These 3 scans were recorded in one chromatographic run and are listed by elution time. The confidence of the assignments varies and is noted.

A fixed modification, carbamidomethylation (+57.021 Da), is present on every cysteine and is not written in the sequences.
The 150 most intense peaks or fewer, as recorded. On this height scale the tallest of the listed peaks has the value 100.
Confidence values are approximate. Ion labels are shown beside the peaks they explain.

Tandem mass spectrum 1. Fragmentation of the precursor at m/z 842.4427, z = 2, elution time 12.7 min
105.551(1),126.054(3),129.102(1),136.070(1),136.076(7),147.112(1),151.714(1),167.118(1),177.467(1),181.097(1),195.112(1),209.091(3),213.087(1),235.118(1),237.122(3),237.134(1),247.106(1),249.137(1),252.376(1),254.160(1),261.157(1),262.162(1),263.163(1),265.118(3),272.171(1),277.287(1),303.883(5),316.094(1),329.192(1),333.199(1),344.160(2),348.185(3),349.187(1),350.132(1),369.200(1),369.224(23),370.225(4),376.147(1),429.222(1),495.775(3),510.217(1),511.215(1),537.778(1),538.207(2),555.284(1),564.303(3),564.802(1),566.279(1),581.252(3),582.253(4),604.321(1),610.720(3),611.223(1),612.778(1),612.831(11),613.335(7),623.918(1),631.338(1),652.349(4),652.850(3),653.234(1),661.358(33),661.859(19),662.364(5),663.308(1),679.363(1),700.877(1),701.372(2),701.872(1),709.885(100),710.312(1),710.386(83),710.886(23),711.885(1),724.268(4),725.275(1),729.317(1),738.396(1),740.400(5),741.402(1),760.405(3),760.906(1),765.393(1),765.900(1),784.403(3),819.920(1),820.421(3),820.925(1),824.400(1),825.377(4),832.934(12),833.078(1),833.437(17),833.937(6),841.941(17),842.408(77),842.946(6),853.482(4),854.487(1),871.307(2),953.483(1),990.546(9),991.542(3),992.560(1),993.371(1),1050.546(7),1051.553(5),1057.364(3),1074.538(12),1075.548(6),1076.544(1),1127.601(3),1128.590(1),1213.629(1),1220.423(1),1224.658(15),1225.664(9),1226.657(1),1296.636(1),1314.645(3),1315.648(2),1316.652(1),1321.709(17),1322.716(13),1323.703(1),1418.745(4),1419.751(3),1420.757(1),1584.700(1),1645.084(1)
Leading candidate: none found

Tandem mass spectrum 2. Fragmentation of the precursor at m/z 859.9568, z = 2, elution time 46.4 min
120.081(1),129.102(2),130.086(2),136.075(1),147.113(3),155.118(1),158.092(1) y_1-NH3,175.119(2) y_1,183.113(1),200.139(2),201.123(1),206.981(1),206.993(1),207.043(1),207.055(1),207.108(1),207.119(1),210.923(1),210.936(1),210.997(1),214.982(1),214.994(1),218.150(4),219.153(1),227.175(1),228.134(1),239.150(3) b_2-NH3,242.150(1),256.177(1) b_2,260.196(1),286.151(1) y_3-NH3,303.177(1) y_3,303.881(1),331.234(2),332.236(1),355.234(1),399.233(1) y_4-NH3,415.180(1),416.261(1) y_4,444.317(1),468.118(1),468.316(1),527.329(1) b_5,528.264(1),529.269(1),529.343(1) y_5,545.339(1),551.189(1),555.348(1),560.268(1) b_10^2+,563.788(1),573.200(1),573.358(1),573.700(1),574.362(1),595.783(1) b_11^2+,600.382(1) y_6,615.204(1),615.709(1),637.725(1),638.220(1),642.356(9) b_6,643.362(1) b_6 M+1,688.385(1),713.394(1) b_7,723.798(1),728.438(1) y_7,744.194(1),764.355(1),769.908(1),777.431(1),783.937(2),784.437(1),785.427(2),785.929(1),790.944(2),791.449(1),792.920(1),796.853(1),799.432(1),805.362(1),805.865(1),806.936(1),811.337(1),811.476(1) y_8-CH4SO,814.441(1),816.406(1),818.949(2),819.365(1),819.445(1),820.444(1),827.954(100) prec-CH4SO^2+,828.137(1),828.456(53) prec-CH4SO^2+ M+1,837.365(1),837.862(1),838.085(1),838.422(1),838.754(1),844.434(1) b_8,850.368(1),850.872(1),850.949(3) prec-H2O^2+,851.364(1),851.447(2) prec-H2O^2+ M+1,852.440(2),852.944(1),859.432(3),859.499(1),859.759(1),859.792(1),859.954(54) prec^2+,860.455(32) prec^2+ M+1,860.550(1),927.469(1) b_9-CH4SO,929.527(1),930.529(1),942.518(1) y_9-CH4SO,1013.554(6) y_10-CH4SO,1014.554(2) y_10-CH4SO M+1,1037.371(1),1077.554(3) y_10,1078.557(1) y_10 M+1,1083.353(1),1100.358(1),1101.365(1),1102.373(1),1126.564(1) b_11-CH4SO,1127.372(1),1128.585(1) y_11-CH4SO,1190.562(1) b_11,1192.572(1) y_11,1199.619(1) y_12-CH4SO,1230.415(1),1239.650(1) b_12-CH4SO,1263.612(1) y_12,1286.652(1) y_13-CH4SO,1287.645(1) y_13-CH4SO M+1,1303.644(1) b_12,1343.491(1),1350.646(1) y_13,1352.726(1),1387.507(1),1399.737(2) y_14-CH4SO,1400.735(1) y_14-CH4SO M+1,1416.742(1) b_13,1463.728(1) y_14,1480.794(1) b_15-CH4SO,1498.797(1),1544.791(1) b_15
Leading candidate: VRISADAMM(+15.99)QALLGAR (prob. 35%) / VRISADAM(+15.99)MQALLGAR (prob. 25%)
The site of the modification is ambiguous.

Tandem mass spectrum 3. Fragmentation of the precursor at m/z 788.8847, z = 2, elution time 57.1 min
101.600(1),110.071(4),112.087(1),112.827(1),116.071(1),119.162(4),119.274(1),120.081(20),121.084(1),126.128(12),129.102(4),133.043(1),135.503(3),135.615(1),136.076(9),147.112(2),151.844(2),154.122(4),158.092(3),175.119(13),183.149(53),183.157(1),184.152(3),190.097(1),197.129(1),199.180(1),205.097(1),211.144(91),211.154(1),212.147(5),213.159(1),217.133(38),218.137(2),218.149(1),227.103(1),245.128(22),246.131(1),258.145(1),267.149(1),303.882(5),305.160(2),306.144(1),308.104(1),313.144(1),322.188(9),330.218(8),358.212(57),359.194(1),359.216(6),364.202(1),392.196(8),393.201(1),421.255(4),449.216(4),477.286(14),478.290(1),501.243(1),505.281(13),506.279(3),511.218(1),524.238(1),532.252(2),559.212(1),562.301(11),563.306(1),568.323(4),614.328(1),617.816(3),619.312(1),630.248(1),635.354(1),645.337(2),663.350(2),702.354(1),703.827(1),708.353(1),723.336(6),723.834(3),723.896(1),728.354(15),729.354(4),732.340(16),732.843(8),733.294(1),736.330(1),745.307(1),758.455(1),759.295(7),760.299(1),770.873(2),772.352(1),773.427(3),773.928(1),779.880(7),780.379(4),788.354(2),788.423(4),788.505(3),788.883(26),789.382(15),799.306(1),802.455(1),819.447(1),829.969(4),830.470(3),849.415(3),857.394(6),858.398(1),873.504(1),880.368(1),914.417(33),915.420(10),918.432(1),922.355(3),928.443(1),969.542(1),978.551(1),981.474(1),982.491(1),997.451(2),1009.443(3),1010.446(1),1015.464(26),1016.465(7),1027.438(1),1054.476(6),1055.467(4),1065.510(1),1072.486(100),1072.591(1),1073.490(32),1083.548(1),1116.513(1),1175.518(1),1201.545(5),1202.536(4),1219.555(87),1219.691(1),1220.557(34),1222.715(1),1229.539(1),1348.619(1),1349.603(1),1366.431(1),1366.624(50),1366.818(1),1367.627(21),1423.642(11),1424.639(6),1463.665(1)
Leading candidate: unidentified

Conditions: The sample derives from Homo sapiens. Sample conditions: material: right atrium biopsy; clinical group: mitral valve regurgitation; fraction: 6. Digestion protease: trypsin. Recorded with HCD fragmentation (instrument: Q Exactive).